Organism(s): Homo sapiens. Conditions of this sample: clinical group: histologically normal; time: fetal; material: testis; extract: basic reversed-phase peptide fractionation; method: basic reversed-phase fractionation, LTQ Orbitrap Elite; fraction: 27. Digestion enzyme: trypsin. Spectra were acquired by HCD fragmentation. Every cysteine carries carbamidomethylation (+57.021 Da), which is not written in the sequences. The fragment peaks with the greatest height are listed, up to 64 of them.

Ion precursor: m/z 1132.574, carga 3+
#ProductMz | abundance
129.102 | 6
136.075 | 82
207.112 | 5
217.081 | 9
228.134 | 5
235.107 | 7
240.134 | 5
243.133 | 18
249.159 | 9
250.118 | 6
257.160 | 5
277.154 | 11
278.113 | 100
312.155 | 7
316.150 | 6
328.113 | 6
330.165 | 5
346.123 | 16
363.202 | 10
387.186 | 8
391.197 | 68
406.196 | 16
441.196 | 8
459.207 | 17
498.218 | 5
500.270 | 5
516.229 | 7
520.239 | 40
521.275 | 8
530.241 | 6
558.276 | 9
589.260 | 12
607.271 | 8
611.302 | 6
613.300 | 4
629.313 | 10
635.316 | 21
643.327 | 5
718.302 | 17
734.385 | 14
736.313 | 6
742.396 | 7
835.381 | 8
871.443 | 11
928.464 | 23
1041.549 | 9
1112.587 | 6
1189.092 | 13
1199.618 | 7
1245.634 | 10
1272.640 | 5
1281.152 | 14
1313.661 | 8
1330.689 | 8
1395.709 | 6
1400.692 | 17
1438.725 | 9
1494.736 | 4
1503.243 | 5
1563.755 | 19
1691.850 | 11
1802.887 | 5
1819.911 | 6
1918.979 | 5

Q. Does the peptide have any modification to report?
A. Yes. To report: carbamylation on the N-terminus.

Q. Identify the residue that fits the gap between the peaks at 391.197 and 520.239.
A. The gap comes to 129.042. The residue that fits is glutamate (E), residue mass 129.043.

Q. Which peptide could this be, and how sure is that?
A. (carb)-AYLESEVAISEELVQKYSNSALGHVNCTIK
Estimated confidence: 99%

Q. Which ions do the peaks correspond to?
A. {"y1-H2O": 129.102, "immonium Y": 136.075, "internal ES": 217.081, "internal VQ": 228.134, "internal LE": 243.133, "internal YL-CO": 249.159, "a2": 250.118, "internal QK": 257.160, "internal YL": 277.154, "b2": 278.113, "internal LES-H2O": 312.155, "internal SEV": 316.150, "internal ESE-H2O": 328.113, "internal LES": 330.165, "internal ESE": 346.123, "a3": 363.202, "internal SEVA": 387.186, "b3": 391.197, "internal YLE": 406.196, "internal LESE": 459.207, "b4": 520.239, "y4": 521.275, "b5-H2O": 589.260, "b5": 607.271, "y5": 635.316, "b6-H2O": 718.302, "y6": 734.385, "b6": 736.313, "b7": 835.381, "y7": 871.443, "y8": 928.464, "y9": 1041.549, "y10": 1112.587, "y21^2+": 1189.092, "y11": 1199.618, "y22^2+": 1245.634, "y23-NH3^2+": 1272.640, "y23^2+": 1281.152, "y12": 1313.661, "y24^2+": 1330.689, "y13": 1400.692, "y26^2+": 1438.725, "y27-NH3^2+": 1494.736, "y27^2+": 1503.243, "y14": 1563.755, "y15": 1691.850, "y16-NH3": 1802.887, "y16": 1819.911, "y17": 1918.979}

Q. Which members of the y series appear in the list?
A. y4, y5, y6, y7, y8, y9, y10, y11, y12, y13, y14, y15, y16, y17, y21, y22, y23, y24, y26 and y27.

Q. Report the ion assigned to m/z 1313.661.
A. What appears at m/z 1313.661 is y12, namely the last 12 residues (NSALGHVNCTIK), charge 1+.